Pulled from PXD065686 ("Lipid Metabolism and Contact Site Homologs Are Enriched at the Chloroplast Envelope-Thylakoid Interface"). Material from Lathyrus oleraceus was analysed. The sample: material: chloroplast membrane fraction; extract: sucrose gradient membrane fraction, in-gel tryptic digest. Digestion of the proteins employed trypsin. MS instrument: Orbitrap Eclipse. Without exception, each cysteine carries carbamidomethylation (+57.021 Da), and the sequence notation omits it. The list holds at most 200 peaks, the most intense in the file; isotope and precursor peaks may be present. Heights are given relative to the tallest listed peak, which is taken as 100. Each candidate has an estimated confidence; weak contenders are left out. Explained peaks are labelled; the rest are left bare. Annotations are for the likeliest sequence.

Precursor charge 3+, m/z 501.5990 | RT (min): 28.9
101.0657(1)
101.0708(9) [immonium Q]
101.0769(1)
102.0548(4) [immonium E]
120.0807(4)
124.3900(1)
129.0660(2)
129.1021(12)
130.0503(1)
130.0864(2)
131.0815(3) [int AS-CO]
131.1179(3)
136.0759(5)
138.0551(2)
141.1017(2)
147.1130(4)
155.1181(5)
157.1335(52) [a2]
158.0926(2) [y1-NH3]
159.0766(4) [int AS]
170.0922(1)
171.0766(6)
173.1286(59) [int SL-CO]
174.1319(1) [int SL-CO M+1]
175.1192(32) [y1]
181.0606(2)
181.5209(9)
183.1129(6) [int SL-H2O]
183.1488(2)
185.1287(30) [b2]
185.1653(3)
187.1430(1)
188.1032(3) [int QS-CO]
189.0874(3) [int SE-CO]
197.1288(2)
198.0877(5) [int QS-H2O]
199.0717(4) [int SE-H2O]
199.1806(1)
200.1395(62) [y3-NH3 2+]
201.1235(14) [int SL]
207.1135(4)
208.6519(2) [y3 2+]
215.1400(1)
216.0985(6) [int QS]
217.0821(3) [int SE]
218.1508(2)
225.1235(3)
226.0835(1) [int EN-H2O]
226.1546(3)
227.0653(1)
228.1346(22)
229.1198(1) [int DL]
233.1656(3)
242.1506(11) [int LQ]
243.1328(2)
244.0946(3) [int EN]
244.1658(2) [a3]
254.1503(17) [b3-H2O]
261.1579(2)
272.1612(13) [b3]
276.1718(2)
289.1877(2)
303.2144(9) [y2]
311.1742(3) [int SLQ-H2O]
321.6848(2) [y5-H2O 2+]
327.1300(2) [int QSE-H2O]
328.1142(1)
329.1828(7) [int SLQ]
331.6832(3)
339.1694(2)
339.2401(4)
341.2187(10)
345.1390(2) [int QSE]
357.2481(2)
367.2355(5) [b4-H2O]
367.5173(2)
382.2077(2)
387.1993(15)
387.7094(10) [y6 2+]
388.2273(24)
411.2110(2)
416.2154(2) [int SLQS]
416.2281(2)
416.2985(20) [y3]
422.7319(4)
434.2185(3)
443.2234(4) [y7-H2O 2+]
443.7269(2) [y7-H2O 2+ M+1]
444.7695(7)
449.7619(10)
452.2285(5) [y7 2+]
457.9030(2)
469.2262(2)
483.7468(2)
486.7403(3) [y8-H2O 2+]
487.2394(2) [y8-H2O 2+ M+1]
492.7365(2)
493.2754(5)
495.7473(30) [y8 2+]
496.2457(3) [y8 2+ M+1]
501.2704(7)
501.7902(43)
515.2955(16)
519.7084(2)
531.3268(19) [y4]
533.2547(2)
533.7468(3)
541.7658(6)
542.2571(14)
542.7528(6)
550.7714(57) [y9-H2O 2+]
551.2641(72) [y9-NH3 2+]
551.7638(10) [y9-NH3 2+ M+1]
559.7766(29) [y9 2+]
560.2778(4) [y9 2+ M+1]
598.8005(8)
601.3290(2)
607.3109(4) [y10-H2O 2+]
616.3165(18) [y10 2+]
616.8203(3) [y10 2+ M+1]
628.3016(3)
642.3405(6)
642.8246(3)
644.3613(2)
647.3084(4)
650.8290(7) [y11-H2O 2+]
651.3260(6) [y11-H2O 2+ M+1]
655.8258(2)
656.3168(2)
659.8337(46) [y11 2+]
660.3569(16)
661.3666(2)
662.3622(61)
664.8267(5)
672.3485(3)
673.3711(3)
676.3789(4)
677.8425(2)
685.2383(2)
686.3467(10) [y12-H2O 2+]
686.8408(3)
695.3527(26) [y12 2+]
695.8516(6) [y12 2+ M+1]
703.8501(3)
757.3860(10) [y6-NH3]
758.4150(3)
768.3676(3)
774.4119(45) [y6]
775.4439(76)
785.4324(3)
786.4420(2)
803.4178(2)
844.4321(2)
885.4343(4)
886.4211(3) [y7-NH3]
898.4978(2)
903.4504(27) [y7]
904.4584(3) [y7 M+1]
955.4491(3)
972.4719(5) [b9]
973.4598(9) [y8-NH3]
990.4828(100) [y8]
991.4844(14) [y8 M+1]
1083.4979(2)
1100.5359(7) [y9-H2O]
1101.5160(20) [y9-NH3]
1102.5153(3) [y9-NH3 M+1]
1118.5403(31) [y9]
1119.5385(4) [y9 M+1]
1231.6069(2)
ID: LASLQSENEDLKR, probability 0.99
PTMs: none; Chemical formula: C62H107N19O24; Calculated mass: 1501.7736 Da; Cleavages seen: 11 of 12; Source protein: Uncharacterized protein (KIW84_074098, A0A9D4VSV0); Protein positions: 853-865; Precursor neutral mass: 1501.775 Da